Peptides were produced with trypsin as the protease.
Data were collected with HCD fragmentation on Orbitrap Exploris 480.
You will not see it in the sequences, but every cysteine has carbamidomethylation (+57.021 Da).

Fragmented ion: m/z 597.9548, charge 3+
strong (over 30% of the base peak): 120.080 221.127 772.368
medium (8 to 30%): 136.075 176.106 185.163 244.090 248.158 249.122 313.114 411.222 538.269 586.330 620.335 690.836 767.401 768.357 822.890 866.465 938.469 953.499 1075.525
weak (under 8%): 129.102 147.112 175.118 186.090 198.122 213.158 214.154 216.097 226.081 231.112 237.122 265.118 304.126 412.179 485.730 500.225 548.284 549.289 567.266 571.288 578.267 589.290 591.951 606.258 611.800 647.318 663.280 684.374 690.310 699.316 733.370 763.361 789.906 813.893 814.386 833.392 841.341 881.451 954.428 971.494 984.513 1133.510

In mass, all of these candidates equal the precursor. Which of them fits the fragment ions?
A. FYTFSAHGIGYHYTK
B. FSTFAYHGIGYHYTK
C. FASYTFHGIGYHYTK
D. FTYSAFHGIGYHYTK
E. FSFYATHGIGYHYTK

D
b and y ion matches: 12 for A, 10 for B, 11 for C, 16 for D and 10 for E.

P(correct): 99%
Peaks accounted for: 120.080 -> imm. F | 221.127 -> a2 | 772.368 -> y13^2 | 136.075 -> imm. Y | 938.469 -> y8 | 822.890 -> y14^2 | 690.836 -> y12^2 | 249.122 -> b2 | 1075.525 -> y9 | 538.269 -> y9^2 | 768.357 -> y6 | 248.158 -> y2 | 411.222 -> y3 | 611.800 -> y10^2 | 231.112 -> b2-H2O | 237.122 -> int(TY-CO) | 699.316 -> b6-H2O | 763.361 -> y13-H2O^2 | 129.102 -> y1-H2O | 147.112 -> y1 | 548.284 -> y4 | 647.318 -> y11^2 | 412.179 -> b3 | 881.451 -> y7 | 813.893 -> y14-H2O^2 | 265.118 -> int(TY) | 591.951 -> parent-H2O^3